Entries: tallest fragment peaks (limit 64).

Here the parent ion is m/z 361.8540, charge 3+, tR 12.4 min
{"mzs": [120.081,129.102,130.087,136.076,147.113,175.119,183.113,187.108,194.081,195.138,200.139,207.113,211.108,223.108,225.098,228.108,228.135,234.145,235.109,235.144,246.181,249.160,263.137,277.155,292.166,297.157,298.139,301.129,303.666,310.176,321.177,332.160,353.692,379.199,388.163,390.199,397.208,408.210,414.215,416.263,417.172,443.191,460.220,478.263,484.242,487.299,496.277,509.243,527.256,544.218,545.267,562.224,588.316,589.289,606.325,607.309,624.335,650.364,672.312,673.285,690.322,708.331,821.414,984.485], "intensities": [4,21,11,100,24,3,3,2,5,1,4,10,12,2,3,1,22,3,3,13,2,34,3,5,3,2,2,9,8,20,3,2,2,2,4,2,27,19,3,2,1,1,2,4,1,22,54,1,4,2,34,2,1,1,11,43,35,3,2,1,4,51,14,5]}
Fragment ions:
mz,ion
129.102,y1-H2O
130.087,y1-NH3
136.076,Y immonium
147.113,y1
225.098,int. HS
234.145,y2
235.144,a2
249.160,int. YI-CO
263.137,b2
277.155,int. YI
301.129,int. YH
321.177,y3
388.163,int. YHS
390.199,y4-H2O
408.210,y4
414.215,int. IYH
460.220,b8-H2O++
527.256,y5-H2O
545.267,y5
690.322,y6-H2O
708.331,y6
821.414,y7
984.485,y8
Top hit: VYIYHSSSK
P(correct): 0.99
Could also be: none
Mods: none
Intensity explained: 53%
Backbone bonds with an ion: 8 of 8
Protein's organism: Homo sapiens
Observed mass: 1082.540 Da

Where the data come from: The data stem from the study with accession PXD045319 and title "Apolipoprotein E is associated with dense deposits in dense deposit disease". Source organism: Homo sapiens. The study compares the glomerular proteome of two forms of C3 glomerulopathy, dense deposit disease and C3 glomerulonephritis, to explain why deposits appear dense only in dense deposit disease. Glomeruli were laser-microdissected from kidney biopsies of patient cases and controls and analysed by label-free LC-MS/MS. Sample details: material: laser-microdissected glomeruli (FFPE kidney biopsy). Enzyme: trypsin.